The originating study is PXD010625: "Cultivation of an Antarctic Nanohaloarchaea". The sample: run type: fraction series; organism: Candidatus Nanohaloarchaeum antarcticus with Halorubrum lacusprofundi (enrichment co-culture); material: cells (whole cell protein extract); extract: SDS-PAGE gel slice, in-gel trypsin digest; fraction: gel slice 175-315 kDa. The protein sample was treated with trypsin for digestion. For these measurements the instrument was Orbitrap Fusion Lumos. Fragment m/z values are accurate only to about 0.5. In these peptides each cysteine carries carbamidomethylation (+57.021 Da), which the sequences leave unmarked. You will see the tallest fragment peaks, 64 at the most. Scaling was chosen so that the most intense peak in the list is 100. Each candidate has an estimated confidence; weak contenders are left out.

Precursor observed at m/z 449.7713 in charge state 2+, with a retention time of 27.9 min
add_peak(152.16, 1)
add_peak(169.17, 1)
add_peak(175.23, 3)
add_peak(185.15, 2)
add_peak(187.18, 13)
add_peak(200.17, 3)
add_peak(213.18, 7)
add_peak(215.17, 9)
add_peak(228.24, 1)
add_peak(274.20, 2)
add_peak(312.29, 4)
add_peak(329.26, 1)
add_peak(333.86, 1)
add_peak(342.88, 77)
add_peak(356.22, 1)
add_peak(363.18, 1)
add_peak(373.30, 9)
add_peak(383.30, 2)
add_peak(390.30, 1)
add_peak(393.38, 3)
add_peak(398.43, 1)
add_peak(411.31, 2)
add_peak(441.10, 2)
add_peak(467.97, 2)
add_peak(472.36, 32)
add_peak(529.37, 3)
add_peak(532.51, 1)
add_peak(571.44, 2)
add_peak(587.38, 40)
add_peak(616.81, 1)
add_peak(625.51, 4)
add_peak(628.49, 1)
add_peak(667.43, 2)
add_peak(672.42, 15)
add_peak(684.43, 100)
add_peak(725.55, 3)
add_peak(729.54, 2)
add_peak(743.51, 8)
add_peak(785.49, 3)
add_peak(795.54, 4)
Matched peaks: 175.23 is y1; 187.18 is a2; 215.17 is b2; 274.20 is y2; 312.29 is b3; 342.88 is y6^2+; 373.30 is y3; 393.38 is y7^2+; 472.36 is y4; 587.38 is y5; 625.51 is b6; 684.43 is y6; 785.49 is y7
Proposed sequence: LTPDVVVR 0.99
PTMs: none | Calculated mass: 897.5284 Da | Mass error: -0.4 ppm | Bonds covered: 7 of 7 | Observed mass: 897.528 Da